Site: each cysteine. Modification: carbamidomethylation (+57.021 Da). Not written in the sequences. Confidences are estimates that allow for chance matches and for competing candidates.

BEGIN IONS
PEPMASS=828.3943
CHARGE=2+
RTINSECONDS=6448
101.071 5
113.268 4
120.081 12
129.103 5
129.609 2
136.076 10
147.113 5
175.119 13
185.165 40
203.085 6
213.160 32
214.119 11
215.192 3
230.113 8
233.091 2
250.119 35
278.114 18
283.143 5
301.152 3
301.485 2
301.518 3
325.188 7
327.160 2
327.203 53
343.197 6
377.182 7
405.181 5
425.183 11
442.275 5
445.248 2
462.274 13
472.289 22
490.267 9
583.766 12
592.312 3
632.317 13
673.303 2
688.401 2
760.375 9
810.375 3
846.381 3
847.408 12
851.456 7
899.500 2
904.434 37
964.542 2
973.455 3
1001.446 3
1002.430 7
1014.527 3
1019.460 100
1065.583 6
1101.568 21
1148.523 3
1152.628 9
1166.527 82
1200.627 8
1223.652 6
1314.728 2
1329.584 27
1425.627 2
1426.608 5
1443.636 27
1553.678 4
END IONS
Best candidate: IVNYFN[Deamidated]GSQCPSLR
Estimated confidence: 0.99
Alternatives: none found
Monoisotopic mass: 1654.7773 Da
Mass error: -2.0 ppm
Matched intensity: 80%
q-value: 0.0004
Order not shown by the fragments: I1-V2, P11-L13
Marked peaks:
175.119	y1
472.289	y4
632.317	y5
760.375	y6
847.408	y7
904.434	y8
1019.460	y9
1166.527	y10
583.766	y10(2+)
1329.584	y11
1443.636	y12
213.160	b2
327.203	b3
490.267	b4
1001.446	y9-H2O
1002.430	y9-NH3
1148.523	y10-H2O
1425.627	y12-H2O
1426.608	y12-NH3
185.165	a2
462.274	a4
214.119	internal VN
250.119	internal NY-CO
278.114	internal NY
377.182	internal VNY
425.183	internal NYF
101.071	Q immonium
120.081	F immonium
136.076	Y immonium

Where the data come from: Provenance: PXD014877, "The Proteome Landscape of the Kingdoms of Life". Sample details: organism: Gallus gallus; fraction: high-pH fraction 7. Cleavage enzyme: trypsin. Spectra were acquired by HCD fragmentation; the instrument was Q Exactive.